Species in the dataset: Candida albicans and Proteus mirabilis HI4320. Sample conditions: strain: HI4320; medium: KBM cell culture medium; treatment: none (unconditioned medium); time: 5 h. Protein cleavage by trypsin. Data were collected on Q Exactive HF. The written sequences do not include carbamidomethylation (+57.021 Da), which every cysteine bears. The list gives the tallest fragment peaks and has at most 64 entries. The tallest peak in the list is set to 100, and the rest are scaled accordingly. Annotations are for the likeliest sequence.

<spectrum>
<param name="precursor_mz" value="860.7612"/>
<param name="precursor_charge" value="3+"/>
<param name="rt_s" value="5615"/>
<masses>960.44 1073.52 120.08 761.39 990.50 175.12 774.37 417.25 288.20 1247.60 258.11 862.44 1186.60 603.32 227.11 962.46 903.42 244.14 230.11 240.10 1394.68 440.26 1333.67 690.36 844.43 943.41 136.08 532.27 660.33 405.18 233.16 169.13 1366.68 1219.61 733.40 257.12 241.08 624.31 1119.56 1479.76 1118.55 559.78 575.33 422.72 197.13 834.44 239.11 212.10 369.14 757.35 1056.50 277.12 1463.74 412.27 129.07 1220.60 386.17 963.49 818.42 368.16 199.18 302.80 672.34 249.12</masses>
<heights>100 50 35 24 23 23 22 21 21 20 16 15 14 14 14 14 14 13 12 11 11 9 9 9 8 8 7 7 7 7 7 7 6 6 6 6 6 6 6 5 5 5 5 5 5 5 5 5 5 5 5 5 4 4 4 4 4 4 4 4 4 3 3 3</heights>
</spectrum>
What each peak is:
175.12 y1 +R
288.20 y2 +L
417.25 y3 +E
532.27 y4 +D
660.33 y5 +Q
774.37 y6 +N
903.42 y7 +E
960.44 y8 +G
1073.52 y9 +L
1186.60 y10 +I
1333.67 y11 +F
244.14 b2 +SR
440.26 b4 +PV
603.32 b5 +Y
690.36 b6 +S
761.39 b7 +A
862.44 b8 +T
990.50 b9 +Q
1118.55 b10 +Q
559.78 b10++
1247.60 b11 +E
624.31 b11++
1394.68 b12 +F
757.35 y6-NH3
943.41 y8-NH3
1056.50 y9-NH3
227.11 b2-NH3
672.34 b6-H2O
844.43 b8-H2O
422.72 b8-H2O++
412.27 a4
575.33 a5
733.40 a7
834.44 a8
1219.61 a11
1366.68 a12
169.13 int. PV-CO
197.13 int. PV
212.10 int. TQ-H2O
230.11 int. TQ
240.10 int. QE-H2O
249.12 int. EF-CO
257.12 int. QQ
258.11 int. QE
277.12 int. EF
368.16 int. QQE-H2O
386.17 int. QQE
405.18 int. QEF
120.08 imm. F
136.08 imm. Y
1119.56 b10 iso1
Plausible peptides:
  SRPVYSATQQEFILGENQDELR: very strong
Elemental formula: C111H174N32O39
Error: +0.1 ppm
Backbone bonds with an ion: 19 of 21
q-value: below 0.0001